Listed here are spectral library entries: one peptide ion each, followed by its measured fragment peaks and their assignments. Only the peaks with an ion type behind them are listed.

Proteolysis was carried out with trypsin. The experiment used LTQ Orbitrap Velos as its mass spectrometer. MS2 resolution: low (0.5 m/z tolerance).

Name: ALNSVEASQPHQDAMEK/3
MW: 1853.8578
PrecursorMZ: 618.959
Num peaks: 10
467.3 17 b5-H2O
478.4 16 y4 or y8++
485.3 14 b5
486.3 5 b5 13C
542.4 8 y9++
585.7 11 y10++
686.0 100 y12++
735.5 23 y13++
779.1 27 y14++
836.1 64 y15++
Confidence in the match: 99%

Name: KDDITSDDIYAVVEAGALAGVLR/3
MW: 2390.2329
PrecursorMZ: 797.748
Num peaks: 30
288.2 6 y2
387.3 10 y3
444.3 75 y4
445.3 16 y4 13C
515.4 38 y5
516.3 9 y5 13C
619.5 7 b11++
628.5 24 y6
629.5 8 y6 13C
669.0 15 b12++
699.4 23 y7
700.5 9 y7 13C
718.6 12 b13++
756.5 46 y8
757.5 18 y8 13C
775.3 8 b7
783.2 18 b14++
818.6 14 b15++
827.5 11 y9
846.9 13 b16++
873.6 7 b17-H2O++
882.6 33 b17++
939.2 43 b18++
956.5 12 y10
957.6 9 y10 13C
965.6 15 b19-H2O++
974.7 100 b19++
1003.2 23 b20++
1109.3 14 b22++
1237.6 8 b11
Confidence in the match: 99%

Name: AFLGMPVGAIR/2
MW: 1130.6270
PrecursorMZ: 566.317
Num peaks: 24
191.1 5 a2
219.1 9 b2
288.2 4 y2
304.2 3 a3
332.2 8 b3
389.2 5 b4
416.3 4 y4
457.4 27 y9++
492.3 10 a5
520.3 54 b5
521.3 11 b5 13C
612.4 100 y6
613.4 20 y6 13C
716.4 4 b7
743.4 10 y7
744.4 4 y7 13C
800.4 41 y8
801.4 13 y8 13C
826.4 5 b9-H2O
827.4 2 b9-H2O 13C
844.4 3 b9
913.5 16 y9
914.5 5 y9 13C
957.5 2 b10
Confidence in the match: 99%

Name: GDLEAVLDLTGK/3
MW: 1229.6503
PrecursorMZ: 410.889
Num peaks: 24
173.0 11 b2
204.2 7 y2
267.4 17 y5++
293.3 28 b6++
305.2 23 y3
323.8 100 y6++
349.8 48 b7++
373.3 15 y7++
418.4 18 y4
419.4 6 y4 13C
463.9 12 b9++
468.3 5 b5-H2O
486.2 43 b5
487.3 13 b5 13C
514.5 12 b10++
530.0 35 y10++
533.4 88 y5
534.3 20 y5 13C
585.4 88 b6
586.4 21 b6 13C
646.5 71 y6
647.4 21 y6 13C
698.4 7 b7
813.5 9 b8
Confidence in the match: 99%

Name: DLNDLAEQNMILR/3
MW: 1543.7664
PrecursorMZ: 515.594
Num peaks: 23
175.1 15 y1
201.1 18 a2 or y3++
229.1 15 b2
288.2 45 y2
386.2 18 b7++
401.2 100 y3
402.2 22 y3 13C
450.3 18 b8++
452.3 73 y7++
458.2 19 b4
487.9 76 y8++
532.3 33 y4
544.4 16 y9++
571.3 64 b5
629.5 38 b11++
642.4 77 b6
643.4 17 b6 13C
646.4 56 y5
647.4 17 y5 13C
658.6 53 y11++
771.3 17 b7
774.4 16 y6
1013.4 24 b9
Confidence in the match: 99%

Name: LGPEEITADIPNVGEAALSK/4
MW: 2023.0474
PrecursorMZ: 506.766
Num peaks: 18
370.8 39 b7++
397.3 34 b4
489.3 46 y5
490.4 19 y5 13C
493.5 100 y10++
498.2 20 a5
520.4 20 b10++
526.3 15 b5
549.9 12 y11++
607.5 32 y12++
618.4 18 y6
639.3 30 b6
640.4 10 b6 13C
643.0 40 y13++
675.4 52 y7
676.3 13 y7 13C
693.5 27 y14++
1039.5 11 b10
Confidence in the match: 99%